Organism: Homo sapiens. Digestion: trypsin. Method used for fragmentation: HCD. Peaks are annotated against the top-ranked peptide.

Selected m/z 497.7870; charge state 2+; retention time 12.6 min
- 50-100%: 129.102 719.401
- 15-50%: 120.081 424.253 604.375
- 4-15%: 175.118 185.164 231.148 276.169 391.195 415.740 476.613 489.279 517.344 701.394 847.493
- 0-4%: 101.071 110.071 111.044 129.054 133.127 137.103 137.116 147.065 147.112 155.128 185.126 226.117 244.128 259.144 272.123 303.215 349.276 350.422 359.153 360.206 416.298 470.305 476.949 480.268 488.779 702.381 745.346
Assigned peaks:
719.401 → y6
604.375 → y5
120.081 → F immonium
424.253 → y7^2+
276.169 → b2
175.118 → y1
391.195 → b3
847.493 → y7
517.344 → y4
415.740 → y7-17^2+
701.394 → y6-18
489.279 → precursor-17^2+
488.779 → precursor-18^2+
303.215 → y2
702.381 → y6-17
259.144 → b2-17
416.298 → y3
360.206 → y6^2+
244.128 → int KD
Proposed sequence: FKDSTIKR
Match confidence: confident
Modified residues: none
Matched intensity: 61%
Bonds covered: 7 of 7
Protein match: CCR4-NOT transcription complex subunit 1 (CNOT1, A5YKK6)
Protein positions: 876-883
Species: Homo sapiens
Order not shown by the fragments: none